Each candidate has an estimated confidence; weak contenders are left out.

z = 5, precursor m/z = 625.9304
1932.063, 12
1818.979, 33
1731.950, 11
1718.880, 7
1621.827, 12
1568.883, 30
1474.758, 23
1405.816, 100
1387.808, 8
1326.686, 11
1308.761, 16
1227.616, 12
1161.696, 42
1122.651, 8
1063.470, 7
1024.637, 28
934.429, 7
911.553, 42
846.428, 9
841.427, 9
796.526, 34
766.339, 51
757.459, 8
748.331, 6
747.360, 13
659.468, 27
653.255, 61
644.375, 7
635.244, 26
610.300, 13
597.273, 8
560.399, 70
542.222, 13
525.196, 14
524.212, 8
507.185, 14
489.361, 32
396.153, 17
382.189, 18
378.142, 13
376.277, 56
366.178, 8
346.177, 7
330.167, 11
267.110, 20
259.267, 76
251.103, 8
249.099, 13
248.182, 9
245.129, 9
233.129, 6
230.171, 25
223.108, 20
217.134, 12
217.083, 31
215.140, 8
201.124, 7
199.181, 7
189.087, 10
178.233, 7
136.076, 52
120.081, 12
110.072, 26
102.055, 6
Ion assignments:
y1 +K(+229.16): 376.277
y2 +L: 489.361
y3 +A: 560.399
y4 +V: 659.468
y5 +H: 796.526
y6 +D: 911.553
y7 +I: 1024.637
y8 +H: 1161.696
y9 +F: 1308.761
y10 +P: 1405.816
y11 +Y: 1568.883
y12 +Y: 1731.950
y13 +S: 1818.979
y14 +L: 1932.063
b2 +EH: 267.110
b3 +E: 396.153
b4 +E: 525.196
b5 +Q: 653.255
b6 +I: 766.339
y10-H2O: 1387.808
b2-H2O: 249.099
b3-H2O: 378.142
b4-H2O: 507.185
b5-H2O: 635.244
b6-H2O: 748.331
b8-H2O: 934.429
b9-H2O: 1063.470
a1: 102.055
int. SE-CO: 189.087
int. LS: 201.124
int. SE: 217.083
int. PF-CO: 217.134
int. SY-CO: 223.108
int. PF: 245.129
int. SY: 251.103
int. SEI: 330.167
int. HID: 366.178
int. PFH: 382.189
int. HEEQ: 524.212
int. PFHID: 610.300
int. PFHIDH: 747.360
immonium H: 110.072
immonium F: 120.081
immonium Y: 136.076
intact tag: 230.171
Proposed sequence: EHEEQIVSEILSYYPFHIDHVALK(+229.16) (prob. 0.99)
Modifications: a TMT 6/10/11-plex tag on K24; Molecular formula: C142[13C]4H218N33[15N]O42; Theoretical neutral mass: 3124.6072 Da; Error: +2.7 ppm; Intensity explained: 81%; Protein match: Spore coat protein S (cotS, P46914); Residues the ladder does not order: E1-H2, V7-I10

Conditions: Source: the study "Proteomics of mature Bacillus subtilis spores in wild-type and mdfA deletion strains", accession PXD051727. Species: Bacillus subtilis PY79. Sample details: strain: PY79; material: mature spores; extract: high pH reversed-phase peptide fraction; fraction: 5. enzyme=trypsin. Source instrument: Orbitrap Fusion.